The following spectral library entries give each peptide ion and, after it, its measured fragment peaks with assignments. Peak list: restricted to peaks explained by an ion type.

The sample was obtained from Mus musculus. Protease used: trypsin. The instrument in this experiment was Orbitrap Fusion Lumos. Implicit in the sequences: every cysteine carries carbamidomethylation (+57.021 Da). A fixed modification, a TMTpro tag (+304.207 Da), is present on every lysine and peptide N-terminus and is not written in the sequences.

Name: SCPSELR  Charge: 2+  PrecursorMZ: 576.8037
158.09 182 y1-NH3+
175.12 999 y1+
271.18 196 y2-NH3+
288.20 879 y2+
296.12 112 internal PSE-H2O
305.21 236 intact tag
314.13 187 internal PSE
392.25 198 b1+
427.22 110 internal PSEL
552.28 394 b2+
584.30 221 y5-NH3+
601.33 258 y5+
736.36 135 b4+
761.36 105 y6+
837.41 93 a5+
865.40 292 b5+
1152.60 848 p+
Match probability: 0.99

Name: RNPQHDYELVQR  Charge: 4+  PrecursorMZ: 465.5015
110.07 250 Imm-H
136.08 690 Imm-Y
175.12 236 y1+
253.09 148 internal HD
286.15 137 y2-NH3+
303.18 152 y2+
305.21 98 intact tag
402.25 294 y3+
515.33 330 y4+
626.36 90 y5-H2O+
644.37 178 y5+
772.47 283 a4+
800.47 434 b4+
807.44 94 y6+
909.53 263 a5+
937.53 224 b5+
1035.53 77 b6-NH3+
1052.56 999 b6+
1187.62 134 a7+
1215.62 95 b7+
1316.67 66 a8+
1344.66 138 b8+
Match probability: 0.99